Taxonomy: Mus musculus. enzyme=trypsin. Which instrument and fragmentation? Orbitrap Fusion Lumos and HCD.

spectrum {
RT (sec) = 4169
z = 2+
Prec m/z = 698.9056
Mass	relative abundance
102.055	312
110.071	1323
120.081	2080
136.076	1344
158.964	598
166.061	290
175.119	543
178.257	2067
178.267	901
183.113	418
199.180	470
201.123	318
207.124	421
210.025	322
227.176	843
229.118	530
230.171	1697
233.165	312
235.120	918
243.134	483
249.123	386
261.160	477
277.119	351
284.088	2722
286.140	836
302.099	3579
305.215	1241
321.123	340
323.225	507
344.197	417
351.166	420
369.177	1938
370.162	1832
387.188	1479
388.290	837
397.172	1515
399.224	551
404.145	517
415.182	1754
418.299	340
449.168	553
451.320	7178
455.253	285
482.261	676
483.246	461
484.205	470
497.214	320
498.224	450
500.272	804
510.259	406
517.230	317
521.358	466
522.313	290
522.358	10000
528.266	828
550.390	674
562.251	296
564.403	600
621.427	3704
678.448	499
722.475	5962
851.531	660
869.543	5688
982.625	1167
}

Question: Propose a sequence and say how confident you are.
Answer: EGDLLFTVAK[+304.2071] [near certain, 99%]

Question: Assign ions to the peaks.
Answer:
a1+ 102.055
immonium F 120.081
internal TV-H2O 183.113
internal LL-CO 199.180
internal TV 201.123
internal LL 227.176
internal DL 229.118
internal LF-CO 233.165
internal FT 249.123
internal LF 261.160
b3-H2O+ 284.088
internal GDL 286.140
b3+ 302.099
tag ion 305.215
a4+ 387.188
b4-H2O+ 397.172
internal GDLL 399.224
b4+ 415.182
y1+ 451.320
a5+ 500.272
b5-H2O+ 510.259
y2+ 522.358
b5+ 528.266
y3+ 621.427
y4+ 722.475
y5-H2O+ 851.531
y5+ 869.543
y6+ 982.625

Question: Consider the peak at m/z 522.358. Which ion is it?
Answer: m/z 522.358 is due to y2+, that is, the last 2 residues (AK), charge 1+.